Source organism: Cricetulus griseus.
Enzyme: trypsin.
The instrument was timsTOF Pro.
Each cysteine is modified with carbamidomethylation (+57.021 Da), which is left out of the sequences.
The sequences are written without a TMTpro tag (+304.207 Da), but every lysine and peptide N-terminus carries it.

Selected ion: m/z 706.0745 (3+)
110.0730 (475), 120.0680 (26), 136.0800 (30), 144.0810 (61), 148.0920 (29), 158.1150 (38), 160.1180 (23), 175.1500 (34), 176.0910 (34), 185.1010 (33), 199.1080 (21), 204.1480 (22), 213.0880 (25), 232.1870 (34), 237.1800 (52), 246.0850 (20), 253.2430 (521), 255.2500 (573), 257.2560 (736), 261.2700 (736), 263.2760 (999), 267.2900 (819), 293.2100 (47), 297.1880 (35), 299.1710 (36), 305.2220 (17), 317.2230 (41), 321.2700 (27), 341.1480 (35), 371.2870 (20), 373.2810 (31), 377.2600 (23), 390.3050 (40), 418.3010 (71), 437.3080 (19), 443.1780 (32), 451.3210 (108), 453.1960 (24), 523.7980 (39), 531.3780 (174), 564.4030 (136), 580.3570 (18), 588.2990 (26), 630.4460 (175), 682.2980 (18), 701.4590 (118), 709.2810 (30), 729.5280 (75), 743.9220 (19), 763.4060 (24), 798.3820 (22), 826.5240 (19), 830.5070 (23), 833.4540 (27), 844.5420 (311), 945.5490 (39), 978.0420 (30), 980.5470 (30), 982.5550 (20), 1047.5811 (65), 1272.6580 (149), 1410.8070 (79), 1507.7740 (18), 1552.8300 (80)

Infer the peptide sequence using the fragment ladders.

The precursor has m/z 706.0745 and charge 3+, which gives a neutral mass of 2115.202 Da.

We read the y series from the C-terminus, starting from water plus a proton (19.018):
y1 451.3210: +432.3032 = K(+304.21)
y2 564.4030: +113.0820 = L/I
y3 701.4590: +137.0560 = H
y4 830.5070: +129.0480 = E
y5 945.5490: +115.0420 = D
Last y ion to MH+: 1170.66 = a stretch that the mass alone does not identify

b series | from N-terminus | start H+ (1.007):
b1 418.3010: +417.2937 = L/I with the terminal +304.21
b2 531.3780: +113.0770 = L/I
b3 630.4460: +99.0680 = V
b4 729.5280: +99.0820 = V
b5 844.5420: +115.0140 = D
b? 1552.8300: +708.2880 = a stretch that the mass alone does not identify
Subtract the last b ion from the whole peptide (MH+, less water): 545.37 = tentatively K(+304.21) + L/I, order unknown

b 844.5420 plus y 945.5490 differs from the neutral mass plus two protons by 327.13 = a stretch that the mass alone does not identify

Result: LLVVD[327.13]DEHLK, incomplete where a mass is shown. L = Leu or Ile.

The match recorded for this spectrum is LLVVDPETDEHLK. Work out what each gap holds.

Gap 327.13 -> PET (327.143)
Whole peptide: calculated 2115.207 Da, measured 2115.202.

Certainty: confident, 99%
Peak labels: 110.0730 = immonium H, 390.3050 = a1, 418.3010 = b1, 443.1780 = internal DPET, 451.3210 = y1, 523.7980 = y6^2, 531.3780 = b2, 564.4030 = y2, 630.4460 = b3, 701.4590 = y3, 709.2810 = internal PETDEH, 729.5280 = b4, 826.5240 = b5-H2O, 830.5070 = y4, 833.4540 = b12^2, 844.5420 = b5, 945.5490 = y5, 1272.6580 = y8, 1552.8300 = b11